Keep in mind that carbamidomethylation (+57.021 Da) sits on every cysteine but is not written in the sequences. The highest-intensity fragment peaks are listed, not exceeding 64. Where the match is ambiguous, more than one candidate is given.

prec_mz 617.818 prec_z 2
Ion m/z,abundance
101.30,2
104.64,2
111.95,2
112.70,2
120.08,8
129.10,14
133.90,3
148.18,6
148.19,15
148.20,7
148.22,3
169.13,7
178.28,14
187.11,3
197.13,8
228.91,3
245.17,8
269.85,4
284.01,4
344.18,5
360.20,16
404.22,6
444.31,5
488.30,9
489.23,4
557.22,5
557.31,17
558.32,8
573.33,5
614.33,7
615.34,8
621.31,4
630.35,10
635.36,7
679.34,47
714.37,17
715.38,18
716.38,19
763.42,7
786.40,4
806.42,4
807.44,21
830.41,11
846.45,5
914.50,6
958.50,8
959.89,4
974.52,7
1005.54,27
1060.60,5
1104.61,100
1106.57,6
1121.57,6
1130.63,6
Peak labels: 344.18: y3 | 573.33: y5 | 630.35: y6 | 974.52: y9 | 557.31: z5 | 614.33: z6 | 715.38: z7 | 830.41: z8 | 958.50: z9 | 679.34: c6 | 807.44: c7 | 404.22: c7++ | 1005.54: c9 | 1104.61: c10 | 714.37: y7-NH3 | 558.32: z5+H | 615.34: z6+H | 1106.57: z10+H | 621.31: c5-H | 169.13: int PV-CO | 197.13: int PV | 120.08: Imm-F
Candidates, best first:
- [Acetyl]-AFKDTGKTPVE, 0.99
Chemical formula: C55H87N13O19; Theoretical neutral mass: 1233.6241 Da; Explained intensity: 63%; Bond coverage: 9 of 10; Protein: Small ribosomal subunit protein uS10 (RPS20, P60866); Position in protein: 2-12; Protein's organism: Homo sapiens

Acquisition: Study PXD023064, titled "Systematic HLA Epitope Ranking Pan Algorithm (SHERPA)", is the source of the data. Sampled organism(s): Homo sapiens. Take into account that no protease digestion was applied to these peptides. The spectra come from Orbitrap Fusion Lumos, and fragmentation was by EThcD.